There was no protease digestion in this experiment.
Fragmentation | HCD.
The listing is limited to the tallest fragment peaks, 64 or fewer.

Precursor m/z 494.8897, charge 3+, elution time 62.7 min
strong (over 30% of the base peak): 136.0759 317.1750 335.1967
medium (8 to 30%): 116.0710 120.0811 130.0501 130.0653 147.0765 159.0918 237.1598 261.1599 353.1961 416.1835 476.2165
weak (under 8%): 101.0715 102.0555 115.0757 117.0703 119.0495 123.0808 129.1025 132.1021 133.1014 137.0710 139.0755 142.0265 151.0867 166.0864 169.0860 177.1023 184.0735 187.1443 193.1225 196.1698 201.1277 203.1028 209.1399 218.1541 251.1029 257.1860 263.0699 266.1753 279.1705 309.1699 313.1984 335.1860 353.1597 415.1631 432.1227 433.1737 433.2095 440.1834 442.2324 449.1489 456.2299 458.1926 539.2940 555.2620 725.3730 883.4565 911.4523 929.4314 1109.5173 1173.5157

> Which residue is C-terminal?
Q, that is, glutamine.

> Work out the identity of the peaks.
  101.0715 Q immonium
  102.0555 E immonium
  129.1025 a2
  130.0501 y1-NH3
  136.0759 Y immonium
  147.0765 y1
  159.0918 W immonium
  313.1984 b3
  449.1489 int. WM[+15.9949]D
  456.2299 b7²⁺
  539.2940 b5
  725.3730 b6
  883.4565 a7
  911.4523 b7
  1109.5173 b9-CH4SO
  1173.5157 b9

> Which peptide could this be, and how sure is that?
VGRPEWWM[+15.9949]DYQ [0.99]

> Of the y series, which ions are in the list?
y1.